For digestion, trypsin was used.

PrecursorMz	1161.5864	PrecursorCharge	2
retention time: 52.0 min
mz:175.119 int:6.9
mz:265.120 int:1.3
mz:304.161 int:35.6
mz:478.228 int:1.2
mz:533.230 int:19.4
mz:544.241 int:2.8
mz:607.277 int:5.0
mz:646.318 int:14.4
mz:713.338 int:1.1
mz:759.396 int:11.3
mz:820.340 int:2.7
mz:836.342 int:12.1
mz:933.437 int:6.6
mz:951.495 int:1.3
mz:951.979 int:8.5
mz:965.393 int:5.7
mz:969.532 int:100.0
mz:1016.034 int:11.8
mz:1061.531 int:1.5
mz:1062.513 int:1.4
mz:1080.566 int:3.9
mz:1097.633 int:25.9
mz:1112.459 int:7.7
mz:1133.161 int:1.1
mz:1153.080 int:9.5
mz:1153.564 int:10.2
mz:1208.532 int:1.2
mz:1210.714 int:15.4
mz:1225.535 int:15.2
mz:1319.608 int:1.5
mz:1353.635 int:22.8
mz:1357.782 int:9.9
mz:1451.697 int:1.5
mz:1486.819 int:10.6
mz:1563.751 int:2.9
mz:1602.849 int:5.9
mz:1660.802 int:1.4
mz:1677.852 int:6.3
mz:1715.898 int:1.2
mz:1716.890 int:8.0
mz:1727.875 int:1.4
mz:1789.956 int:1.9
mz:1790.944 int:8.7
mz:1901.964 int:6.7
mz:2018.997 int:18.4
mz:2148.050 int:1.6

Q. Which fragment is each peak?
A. y1 +R = 175.12, y2 +E = 304.16, y5 +GGD = 533.23, y6 +I = 646.32, y7 +I = 759.40, y9 +PI = 969.53, y10 +K = 1097.63, y11 +L = 1210.71, y12 +F = 1357.78, y13 +E = 1486.82, y15 +ND = 1715.90, y17 +GE = 1901.96, y17^2 = 951.50, b4 = 478.23, b5 +E = 607.28, b7 +ND = 836.34, b8 +E = 965.39, b9 +F = 1112.46, b10 +L = 1225.54, b11 +K = 1353.64, b13 +PI = 1563.75, b15 +II = 1789.96, b18 +GGD = 2019.00, b19 +E = 2148.05, b10-NH3 = 1208.53, a2 = 265.12, precursor-NH3^2 = 1153.08

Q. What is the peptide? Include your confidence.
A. YEKGENDEFLKPIIIGGDER, confident

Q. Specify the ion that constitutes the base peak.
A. Ion y9 is the peak at m/z 969.532: the last 9 residues (PIIIGGDER), charge 1+.

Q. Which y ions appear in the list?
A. y1, y2, y5, y6, y7, y9, y10, y11, y12, y13, y15 and y17.